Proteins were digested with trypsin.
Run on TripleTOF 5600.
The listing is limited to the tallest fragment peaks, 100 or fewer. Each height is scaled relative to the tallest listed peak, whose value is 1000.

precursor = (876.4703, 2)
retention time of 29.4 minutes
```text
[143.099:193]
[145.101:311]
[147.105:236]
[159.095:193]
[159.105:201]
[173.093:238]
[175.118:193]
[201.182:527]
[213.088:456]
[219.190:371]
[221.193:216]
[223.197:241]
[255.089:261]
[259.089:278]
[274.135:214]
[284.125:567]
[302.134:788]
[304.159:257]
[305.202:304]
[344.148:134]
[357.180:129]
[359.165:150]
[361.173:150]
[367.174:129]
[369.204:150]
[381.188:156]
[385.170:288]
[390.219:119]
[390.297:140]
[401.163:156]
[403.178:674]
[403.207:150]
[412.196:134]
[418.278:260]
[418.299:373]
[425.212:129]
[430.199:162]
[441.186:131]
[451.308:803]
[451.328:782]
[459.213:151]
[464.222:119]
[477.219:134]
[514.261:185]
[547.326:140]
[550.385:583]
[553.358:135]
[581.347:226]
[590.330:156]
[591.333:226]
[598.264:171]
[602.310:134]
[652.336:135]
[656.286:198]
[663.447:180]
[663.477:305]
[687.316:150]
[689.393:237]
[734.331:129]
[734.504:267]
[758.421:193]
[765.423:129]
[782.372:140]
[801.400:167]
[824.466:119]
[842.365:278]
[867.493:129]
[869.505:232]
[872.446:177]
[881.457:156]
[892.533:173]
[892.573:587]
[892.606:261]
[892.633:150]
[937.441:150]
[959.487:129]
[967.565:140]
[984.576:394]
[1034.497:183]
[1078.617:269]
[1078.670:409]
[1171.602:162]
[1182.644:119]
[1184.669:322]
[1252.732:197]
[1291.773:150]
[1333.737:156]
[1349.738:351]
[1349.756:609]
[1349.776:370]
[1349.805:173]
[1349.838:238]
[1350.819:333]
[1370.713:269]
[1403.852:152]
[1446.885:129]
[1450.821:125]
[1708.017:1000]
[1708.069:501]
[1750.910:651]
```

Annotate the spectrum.
550.385 y2
663.477 y3
734.504 y4
892.573 y6
1078.670 y7
1252.732 y9
1349.776 y10
1450.821 y11
302.134 b3
403.178 b4
213.088 b2-18
284.125 b3-18
385.170 b4-18
656.286 b7-18
842.365 b8-18
274.135 a3

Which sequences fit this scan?
(ac)-STATPSSWGTALVK(itraq8) [0.99]

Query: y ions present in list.
y2, y3, y4, y6, y7, y9, y10 and y11.

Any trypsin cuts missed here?
No, none.

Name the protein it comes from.
V-ATPase proteolipid subunit C-like domain-containing protein (Ahy_B04g069043, A0A444ZBG1), residues 2 to 15.

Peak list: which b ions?
b3 and b4.